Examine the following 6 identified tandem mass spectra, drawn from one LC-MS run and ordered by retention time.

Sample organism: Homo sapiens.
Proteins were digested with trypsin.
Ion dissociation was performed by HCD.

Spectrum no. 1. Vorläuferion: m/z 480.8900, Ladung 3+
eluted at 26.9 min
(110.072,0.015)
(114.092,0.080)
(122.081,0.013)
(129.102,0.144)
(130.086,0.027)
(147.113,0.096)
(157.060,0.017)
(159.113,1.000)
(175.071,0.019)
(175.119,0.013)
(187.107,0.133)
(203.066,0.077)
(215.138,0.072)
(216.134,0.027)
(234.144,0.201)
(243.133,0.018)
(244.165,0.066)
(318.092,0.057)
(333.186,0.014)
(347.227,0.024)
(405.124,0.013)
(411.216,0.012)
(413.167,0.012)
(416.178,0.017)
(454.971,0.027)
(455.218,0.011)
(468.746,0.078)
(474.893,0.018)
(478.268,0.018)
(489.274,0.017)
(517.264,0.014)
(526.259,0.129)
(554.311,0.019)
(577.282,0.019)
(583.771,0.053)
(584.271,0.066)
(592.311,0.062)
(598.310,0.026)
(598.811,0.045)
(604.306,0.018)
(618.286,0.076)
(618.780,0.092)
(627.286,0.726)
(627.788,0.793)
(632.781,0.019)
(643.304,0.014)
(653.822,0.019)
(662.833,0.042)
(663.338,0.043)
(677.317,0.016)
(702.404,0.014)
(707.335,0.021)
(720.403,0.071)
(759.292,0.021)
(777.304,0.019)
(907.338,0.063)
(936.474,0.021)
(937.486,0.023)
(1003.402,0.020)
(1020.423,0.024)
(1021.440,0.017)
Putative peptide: SVSDDSEKNMISK as its M+1 isotope
Confidence: strong
Formula: C57H98N16O25S; Protein match: Cullin-3 (CUL3, Q13618)
Matched peaks:
(110.072,0.015) [unassigned]
(114.092,0.080) [unassigned]
(122.081,0.013) [unassigned]
(129.102,0.144) [y1-18]
(130.086,0.027) [y1-17]
(147.113,0.096) [y1]
(157.060,0.017) [unassigned]
(159.113,1.000) [a2]
(175.071,0.019) [internal SD-28]
(175.119,0.013) [unassigned]
(187.107,0.133) [b2]
(203.066,0.077) [internal SD]
(215.138,0.072) [unassigned]
(216.134,0.027) [y2-18]
(234.144,0.201) [y2]
(243.133,0.018) [unassigned]
(244.165,0.066) [unassigned]
(318.092,0.057) [internal SDD]
(333.186,0.014) [unassigned]
(347.227,0.024) [y3]
(405.124,0.013) [internal SDDS]
(411.216,0.012) [unassigned]
(413.167,0.012) [unassigned]
(416.178,0.017) [unassigned]
(454.971,0.027) [unassigned]
(455.218,0.011) [unassigned]
(468.746,0.078) [y8^2]
(474.893,0.018) [unassigned]
(478.268,0.018) [y4]
(489.274,0.017) [unassigned]
(517.264,0.014) [unassigned]
(526.259,0.129) [y9^2]
(554.311,0.019) [unassigned]
(577.282,0.019) [unassigned]
(583.771,0.053) [y10^2]
(584.271,0.066) [y10^2 M+1]
(592.311,0.062) [y5]
(598.310,0.026) [unassigned]
(598.811,0.045) [unassigned]
(604.306,0.018) [unassigned]
(618.286,0.076) [y11-18^2]
(618.780,0.092) [unassigned]
(627.286,0.726) [y11^2]
(627.788,0.793) [y11^2 M+1]
(632.781,0.019) [unassigned]
(643.304,0.014) [unassigned]
(653.822,0.019) [unassigned]
(662.833,0.042) [unassigned]
(663.338,0.043) [unassigned]
(677.317,0.016) [unassigned]
(702.404,0.014) [unassigned]
(707.335,0.021) [unassigned]
(720.403,0.071) [y6]
(759.292,0.021) [unassigned]
(777.304,0.019) [unassigned]
(907.338,0.063) [unassigned]
(936.474,0.021) [y8]
(937.486,0.023) [y8 M+1]
(1003.402,0.020) [unassigned]
(1020.423,0.024) [unassigned]
(1021.440,0.017) [unassigned]

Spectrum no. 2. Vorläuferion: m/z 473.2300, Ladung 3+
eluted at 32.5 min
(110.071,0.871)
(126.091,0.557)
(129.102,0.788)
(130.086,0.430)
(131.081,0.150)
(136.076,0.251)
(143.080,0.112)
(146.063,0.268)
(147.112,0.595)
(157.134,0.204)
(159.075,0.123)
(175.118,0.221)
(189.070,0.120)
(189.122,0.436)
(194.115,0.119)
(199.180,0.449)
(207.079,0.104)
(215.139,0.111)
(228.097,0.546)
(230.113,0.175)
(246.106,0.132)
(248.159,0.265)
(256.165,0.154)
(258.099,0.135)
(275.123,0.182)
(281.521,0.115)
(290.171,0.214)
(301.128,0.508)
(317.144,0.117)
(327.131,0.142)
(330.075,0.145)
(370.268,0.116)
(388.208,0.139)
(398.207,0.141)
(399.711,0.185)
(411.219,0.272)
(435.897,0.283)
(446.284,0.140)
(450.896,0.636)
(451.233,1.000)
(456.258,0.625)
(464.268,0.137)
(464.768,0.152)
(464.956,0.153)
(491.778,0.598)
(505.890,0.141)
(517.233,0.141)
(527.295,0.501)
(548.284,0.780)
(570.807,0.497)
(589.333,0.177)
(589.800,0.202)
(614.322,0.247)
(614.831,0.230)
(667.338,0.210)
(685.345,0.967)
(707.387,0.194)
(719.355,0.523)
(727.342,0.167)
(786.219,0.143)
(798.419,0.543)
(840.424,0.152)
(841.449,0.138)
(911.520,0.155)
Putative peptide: [Carbamyl]-M[Oxidation]SSAALIHHYTK
Confidence: strong
Formula: C61H96N18O19S; Protein match: 4-hydroxy-2-oxoglutarate aldolase, mitochondrial (HOGA1, Q86XE5)
Matched peaks:
(110.071,0.871) [Imm-H]
(126.091,0.557) [unassigned]
(129.102,0.788) [y1-18]
(130.086,0.430) [y1-17]
(131.081,0.150) [internal SA-28]
(136.076,0.251) [Imm-Y]
(143.080,0.112) [internal AA]
(146.063,0.268) [unassigned]
(147.112,0.595) [y1]
(157.134,0.204) [unassigned]
(159.075,0.123) [internal SA]
(175.118,0.221) [unassigned]
(189.070,0.120) [unassigned]
(189.122,0.436) [unassigned]
(194.115,0.119) [unassigned]
(199.180,0.449) [unassigned]
(207.079,0.104) [unassigned]
(215.139,0.111) [unassigned]
(228.097,0.546) [internal SSA-18]
(230.113,0.175) [internal SAA]
(246.106,0.132) [internal SSA]
(248.159,0.265) [y2]
(256.165,0.154) [internal AAL]
(258.099,0.135) [unassigned]
(275.123,0.182) [internal HH]
(281.521,0.115) [unassigned]
(290.171,0.214) [unassigned]
(301.128,0.508) [internal HY]
(317.144,0.117) [internal SSAA]
(327.131,0.142) [unassigned]
(330.075,0.145) [unassigned]
(370.268,0.116) [unassigned]
(388.208,0.139) [internal IHH]
(398.207,0.141) [unassigned]
(399.711,0.185) [y6^2]
(411.219,0.272) [y3]
(435.897,0.283) [unassigned]
(446.284,0.140) [unassigned]
(450.896,0.636) [unassigned]
(451.233,1.000) [unassigned]
(456.258,0.625) [y7^2]
(464.268,0.137) [unassigned]
(464.768,0.152) [unassigned]
(464.956,0.153) [unassigned]
(491.778,0.598) [y8^2]
(505.890,0.141) [unassigned]
(517.233,0.141) [unassigned]
(527.295,0.501) [y9^2]
(548.284,0.780) [y4]
(570.807,0.497) [y10^2]
(589.333,0.177) [unassigned]
(589.800,0.202) [unassigned]
(614.322,0.247) [y11^2]
(614.831,0.230) [unassigned]
(667.338,0.210) [y5-18]
(685.345,0.967) [y5]
(707.387,0.194) [unassigned]
(719.355,0.523) [unassigned]
(727.342,0.167) [unassigned]
(786.219,0.143) [unassigned]
(798.419,0.543) [y6]
(840.424,0.152) [unassigned]
(841.449,0.138) [unassigned]
(911.520,0.155) [y7]

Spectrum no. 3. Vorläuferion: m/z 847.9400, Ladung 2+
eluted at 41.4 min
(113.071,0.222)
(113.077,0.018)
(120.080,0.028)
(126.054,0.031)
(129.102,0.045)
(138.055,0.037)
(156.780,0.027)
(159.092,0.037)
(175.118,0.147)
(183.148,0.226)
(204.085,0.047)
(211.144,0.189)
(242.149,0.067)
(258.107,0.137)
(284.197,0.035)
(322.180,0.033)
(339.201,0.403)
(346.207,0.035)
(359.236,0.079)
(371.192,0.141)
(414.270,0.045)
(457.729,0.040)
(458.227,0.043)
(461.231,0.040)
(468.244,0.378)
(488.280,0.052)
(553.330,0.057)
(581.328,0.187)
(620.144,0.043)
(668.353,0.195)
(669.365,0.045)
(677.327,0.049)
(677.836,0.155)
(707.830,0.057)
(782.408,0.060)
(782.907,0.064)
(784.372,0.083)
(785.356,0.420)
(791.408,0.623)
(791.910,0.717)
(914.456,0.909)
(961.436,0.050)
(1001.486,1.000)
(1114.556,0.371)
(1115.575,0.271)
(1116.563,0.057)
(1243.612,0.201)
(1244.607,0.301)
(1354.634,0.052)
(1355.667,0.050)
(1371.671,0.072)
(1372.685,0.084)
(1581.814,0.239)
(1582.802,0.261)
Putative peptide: [Acetyl]-APLQELSPAEEEALR
Confidence: strong
Formula: C73H119N19O27; Protein match: 4-hydroxy-2-oxoglutarate aldolase, mitochondrial (HOGA1, Q86XE5)
Matched peaks:
(113.071,0.222) [unassigned]
(113.077,0.018) [unassigned]
(120.080,0.028) [unassigned]
(126.054,0.031) [unassigned]
(129.102,0.045) [unassigned]
(138.055,0.037) [unassigned]
(156.780,0.027) [unassigned]
(159.092,0.037) [unassigned]
(175.118,0.147) [y1]
(183.148,0.226) [internal PL-28]
(204.085,0.047) [unassigned]
(211.144,0.189) [internal PL]
(242.149,0.067) [internal LQ]
(258.107,0.137) [internal QE]
(284.197,0.035) [unassigned]
(322.180,0.033) [unassigned]
(339.201,0.403) [internal PLQ]
(346.207,0.035) [unassigned]
(359.236,0.079) [y3]
(371.192,0.141) [internal LQE]
(414.270,0.045) [unassigned]
(457.729,0.040) [y8^2]
(458.227,0.043) [y8^2 M+1]
(461.231,0.040) [unassigned]
(468.244,0.378) [internal PLQE]
(488.280,0.052) [y4]
(553.330,0.057) [unassigned]
(581.328,0.187) [internal PLQEL]
(620.144,0.043) [unassigned]
(668.353,0.195) [unassigned]
(669.365,0.045) [unassigned]
(677.327,0.049) [y12-18^2]
(677.836,0.155) [unassigned]
(707.830,0.057) [unassigned]
(782.408,0.060) [y14-18^2]
(782.907,0.064) [y14-18^2 M+1]
(784.372,0.083) [unassigned]
(785.356,0.420) [unassigned]
(791.408,0.623) [y14^2]
(791.910,0.717) [y14^2 M+1]
(914.456,0.909) [y8]
(961.436,0.050) [unassigned]
(1001.486,1.000) [y9]
(1114.556,0.371) [unassigned]
(1115.575,0.271) [unassigned]
(1116.563,0.057) [unassigned]
(1243.612,0.201) [y11]
(1244.607,0.301) [y11 M+1]
(1354.634,0.052) [y12-17]
(1355.667,0.050) [unassigned]
(1371.671,0.072) [y12]
(1372.685,0.084) [y12 M+1]
(1581.814,0.239) [y14]
(1582.802,0.261) [unassigned]

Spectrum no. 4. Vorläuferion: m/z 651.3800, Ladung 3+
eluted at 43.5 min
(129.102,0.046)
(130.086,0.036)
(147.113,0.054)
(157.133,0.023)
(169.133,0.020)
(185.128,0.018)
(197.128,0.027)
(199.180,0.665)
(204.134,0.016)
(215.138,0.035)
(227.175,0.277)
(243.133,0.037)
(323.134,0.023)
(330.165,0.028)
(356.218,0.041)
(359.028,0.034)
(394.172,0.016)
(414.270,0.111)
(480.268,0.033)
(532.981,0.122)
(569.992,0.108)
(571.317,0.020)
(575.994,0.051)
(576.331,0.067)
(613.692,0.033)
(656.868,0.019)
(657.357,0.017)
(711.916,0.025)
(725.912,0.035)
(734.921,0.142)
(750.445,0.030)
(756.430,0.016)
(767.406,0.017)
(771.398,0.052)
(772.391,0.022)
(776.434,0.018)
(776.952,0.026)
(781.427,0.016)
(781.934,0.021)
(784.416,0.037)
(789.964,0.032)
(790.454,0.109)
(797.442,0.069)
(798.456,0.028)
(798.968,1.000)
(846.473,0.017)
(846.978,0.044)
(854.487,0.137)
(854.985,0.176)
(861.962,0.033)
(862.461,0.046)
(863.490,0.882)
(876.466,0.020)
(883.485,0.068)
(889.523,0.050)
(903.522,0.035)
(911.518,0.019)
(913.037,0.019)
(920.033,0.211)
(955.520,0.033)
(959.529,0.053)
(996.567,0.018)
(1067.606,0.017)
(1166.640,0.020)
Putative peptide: LIEPNAAVTRRFGIPGLK
Confidence: strong
Formula: C89H150N26O23; Protein match: 4-hydroxy-2-oxoglutarate aldolase, mitochondrial (HOGA1, Q86XE5)
Matched peaks:
(129.102,0.046) [y1-18]
(130.086,0.036) [y1-17]
(147.113,0.054) [y1]
(157.133,0.023) [unassigned]
(169.133,0.020) [unassigned]
(185.128,0.018) [unassigned]
(197.128,0.027) [unassigned]
(199.180,0.665) [a2]
(204.134,0.016) [unassigned]
(215.138,0.035) [internal IE-28]
(227.175,0.277) [b2]
(243.133,0.037) [internal IE]
(323.134,0.023) [unassigned]
(330.165,0.028) [unassigned]
(356.218,0.041) [b3]
(359.028,0.034) [unassigned]
(394.172,0.016) [unassigned]
(414.270,0.111) [y4]
(480.268,0.033) [unassigned]
(532.981,0.122) [y15^3]
(569.992,0.108) [unassigned]
(571.317,0.020) [unassigned]
(575.994,0.051) [y16^3]
(576.331,0.067) [y16^3 M+1]
(613.692,0.033) [y17^3]
(656.868,0.019) [unassigned]
(657.357,0.017) [unassigned]
(711.916,0.025) [unassigned]
(725.912,0.035) [unassigned]
(734.921,0.142) [unassigned]
(750.445,0.030) [y14^2]
(756.430,0.016) [unassigned]
(767.406,0.017) [unassigned]
(771.398,0.052) [unassigned]
(772.391,0.022) [unassigned]
(776.434,0.018) [unassigned]
(776.952,0.026) [unassigned]
(781.427,0.016) [unassigned]
(781.934,0.021) [unassigned]
(784.416,0.037) [unassigned]
(789.964,0.032) [y15-18^2]
(790.454,0.109) [unassigned]
(797.442,0.069) [unassigned]
(798.456,0.028) [unassigned]
(798.968,1.000) [y15^2]
(846.473,0.017) [unassigned]
(846.978,0.044) [b16^2]
(854.487,0.137) [y16-18^2]
(854.985,0.176) [y16-17^2]
(861.962,0.033) [unassigned]
(862.461,0.046) [unassigned]
(863.490,0.882) [y16^2]
(876.466,0.020) [unassigned]
(883.485,0.068) [unassigned]
(889.523,0.050) [unassigned]
(903.522,0.035) [b17^2]
(911.518,0.019) [y17-17^2]
(913.037,0.019) [unassigned]
(920.033,0.211) [y17^2]
(955.520,0.033) [unassigned]
(959.529,0.053) [unassigned]
(996.567,0.018) [unassigned]
(1067.606,0.017) [unassigned]
(1166.640,0.020) [unassigned]

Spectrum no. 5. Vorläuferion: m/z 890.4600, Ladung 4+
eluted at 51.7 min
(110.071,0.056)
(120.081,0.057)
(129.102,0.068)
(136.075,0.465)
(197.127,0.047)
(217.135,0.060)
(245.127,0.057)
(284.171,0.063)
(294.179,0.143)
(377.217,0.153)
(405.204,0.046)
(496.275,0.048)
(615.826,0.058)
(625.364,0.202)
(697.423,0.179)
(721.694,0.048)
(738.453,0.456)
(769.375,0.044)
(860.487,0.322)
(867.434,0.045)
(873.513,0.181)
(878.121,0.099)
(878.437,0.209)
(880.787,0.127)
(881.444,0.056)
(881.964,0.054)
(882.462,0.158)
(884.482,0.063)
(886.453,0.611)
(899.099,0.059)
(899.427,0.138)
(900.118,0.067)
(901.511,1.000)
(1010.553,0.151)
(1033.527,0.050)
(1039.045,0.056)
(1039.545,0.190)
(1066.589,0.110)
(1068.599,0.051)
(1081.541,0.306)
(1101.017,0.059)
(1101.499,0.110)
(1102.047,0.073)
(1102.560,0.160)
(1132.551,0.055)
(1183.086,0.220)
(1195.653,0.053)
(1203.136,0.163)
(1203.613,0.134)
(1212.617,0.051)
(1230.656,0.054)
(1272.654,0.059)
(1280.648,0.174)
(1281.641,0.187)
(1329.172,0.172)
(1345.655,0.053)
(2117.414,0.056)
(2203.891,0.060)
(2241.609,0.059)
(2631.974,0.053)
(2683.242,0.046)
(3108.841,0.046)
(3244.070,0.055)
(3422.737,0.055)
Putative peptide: [Acetyl]-KVDIAGIYPPVTTPFTATAEVDYGKLEENLHK
Confidence: strong
Formula: C163H252N38O51; Protein match: 4-hydroxy-2-oxoglutarate aldolase, mitochondrial (HOGA1, Q86XE5)
Matched peaks:
(110.071,0.056) [Imm-H]
(120.081,0.057) [Imm-F]
(129.102,0.068) [y1-18]
(136.075,0.465) [Imm-Y]
(197.127,0.047) [unassigned]
(217.135,0.060) [unassigned]
(245.127,0.057) [unassigned]
(284.171,0.063) [y2]
(294.179,0.143) [internal PPV]
(377.217,0.153) [unassigned]
(405.204,0.046) [unassigned]
(496.275,0.048) [internal PPVTT]
(615.826,0.058) [y10^2]
(625.364,0.202) [unassigned]
(697.423,0.179) [unassigned]
(721.694,0.048) [unassigned]
(738.453,0.456) [unassigned]
(769.375,0.044) [y6]
(860.487,0.322) [unassigned]
(867.434,0.045) [unassigned]
(873.513,0.181) [unassigned]
(878.121,0.099) [unassigned]
(878.437,0.209) [unassigned]
(880.787,0.127) [unassigned]
(881.444,0.056) [unassigned]
(881.964,0.054) [unassigned]
(882.462,0.158) [y7]
(884.482,0.063) [b8-18]
(886.453,0.611) [y24^3]
(899.099,0.059) [unassigned]
(899.427,0.138) [unassigned]
(900.118,0.067) [unassigned]
(901.511,1.000) [unassigned]
(1010.553,0.151) [y8]
(1033.527,0.050) [unassigned]
(1039.045,0.056) [unassigned]
(1039.545,0.190) [unassigned]
(1066.589,0.110) [unassigned]
(1068.599,0.051) [unassigned]
(1081.541,0.306) [y19^2]
(1101.017,0.059) [unassigned]
(1101.499,0.110) [unassigned]
(1102.047,0.073) [unassigned]
(1102.560,0.160) [unassigned]
(1132.551,0.055) [unassigned]
(1183.086,0.220) [unassigned]
(1195.653,0.053) [b11]
(1203.136,0.163) [unassigned]
(1203.613,0.134) [unassigned]
(1212.617,0.051) [y10-18]
(1230.656,0.054) [y10]
(1272.654,0.059) [unassigned]
(1280.648,0.174) [y23^2]
(1281.641,0.187) [unassigned]
(1329.172,0.172) [y24^2]
(1345.655,0.053) [y11]
(2117.414,0.056) [unassigned]
(2203.891,0.060) [unassigned]
(2241.609,0.059) [unassigned]
(2631.974,0.053) [unassigned]
(2683.242,0.046) [unassigned]
(3108.841,0.046) [unassigned]
(3244.070,0.055) [unassigned]
(3422.737,0.055) [unassigned]

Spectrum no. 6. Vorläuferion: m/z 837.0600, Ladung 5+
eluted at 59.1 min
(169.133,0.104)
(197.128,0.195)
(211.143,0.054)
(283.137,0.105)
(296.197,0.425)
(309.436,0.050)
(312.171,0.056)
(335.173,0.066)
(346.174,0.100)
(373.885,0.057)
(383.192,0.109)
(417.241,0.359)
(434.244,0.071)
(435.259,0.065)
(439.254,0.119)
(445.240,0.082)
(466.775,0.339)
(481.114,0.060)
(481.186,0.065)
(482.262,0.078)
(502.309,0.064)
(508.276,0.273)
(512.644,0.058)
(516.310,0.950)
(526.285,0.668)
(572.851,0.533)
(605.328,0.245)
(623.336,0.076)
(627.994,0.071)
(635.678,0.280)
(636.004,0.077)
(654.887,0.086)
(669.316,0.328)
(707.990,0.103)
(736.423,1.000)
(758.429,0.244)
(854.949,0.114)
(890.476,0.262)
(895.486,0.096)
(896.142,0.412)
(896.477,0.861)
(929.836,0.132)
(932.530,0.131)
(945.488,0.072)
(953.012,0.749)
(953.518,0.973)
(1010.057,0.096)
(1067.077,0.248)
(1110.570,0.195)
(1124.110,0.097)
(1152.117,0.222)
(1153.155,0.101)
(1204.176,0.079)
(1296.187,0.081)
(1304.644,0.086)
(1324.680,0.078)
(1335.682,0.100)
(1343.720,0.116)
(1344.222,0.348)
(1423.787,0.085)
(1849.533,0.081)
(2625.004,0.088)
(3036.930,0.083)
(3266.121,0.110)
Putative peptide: [Acetyl]-VADLSPIPVVLYSVPANTGLDLPVDAVVTLSQHPNIVGMK
Confidence: strong
Formula: C190H310N46O57S; Protein match: 4-hydroxy-2-oxoglutarate aldolase, mitochondrial (HOGA1, Q86XE5)
Matched peaks:
(169.133,0.104) [unassigned]
(197.128,0.195) [unassigned]
(211.143,0.054) [unassigned]
(283.137,0.105) [internal PAN]
(296.197,0.425) [internal PVV]
(309.436,0.050) [unassigned]
(312.171,0.056) [unassigned]
(335.173,0.066) [y3]
(346.174,0.100) [unassigned]
(373.885,0.057) [unassigned]
(383.192,0.109) [internal PVDA]
(417.241,0.359) [unassigned]
(434.244,0.071) [y4]
(435.259,0.065) [unassigned]
(439.254,0.119) [internal LDLP]
(445.240,0.082) [unassigned]
(466.775,0.339) [unassigned]
(481.114,0.060) [unassigned]
(481.186,0.065) [unassigned]
(482.262,0.078) [internal PVDAV]
(502.309,0.064) [unassigned]
(508.276,0.273) [y14^3]
(512.644,0.058) [unassigned]
(516.310,0.950) [unassigned]
(526.285,0.668) [unassigned]
(572.851,0.533) [unassigned]
(605.328,0.245) [unassigned]
(623.336,0.076) [unassigned]
(627.994,0.071) [unassigned]
(635.678,0.280) [y18^3]
(636.004,0.077) [unassigned]
(654.887,0.086) [unassigned]
(669.316,0.328) [unassigned]
(707.990,0.103) [unassigned]
(736.423,1.000) [unassigned]
(758.429,0.244) [y7]
(854.949,0.114) [y16^2]
(890.476,0.262) [unassigned]
(895.486,0.096) [y8]
(896.142,0.412) [y26^3]
(896.477,0.861) [y26^3 M+1]
(929.836,0.132) [unassigned]
(932.530,0.131) [unassigned]
(945.488,0.072) [unassigned]
(953.012,0.749) [y18^2]
(953.518,0.973) [y18^2 M+1]
(1010.057,0.096) [unassigned]
(1067.077,0.248) [y20^2]
(1110.570,0.195) [y10]
(1124.110,0.097) [unassigned]
(1152.117,0.222) [y22^2]
(1153.155,0.101) [unassigned]
(1204.176,0.079) [unassigned]
(1296.187,0.081) [unassigned]
(1304.644,0.086) [unassigned]
(1324.680,0.078) [y12]
(1335.682,0.100) [unassigned]
(1343.720,0.116) [y26^2]
(1344.222,0.348) [y26^2 M+1]
(1423.787,0.085) [y13]
(1849.533,0.081) [unassigned]
(2625.004,0.088) [unassigned]
(3036.930,0.083) [unassigned]
(3266.121,0.110) [unassigned]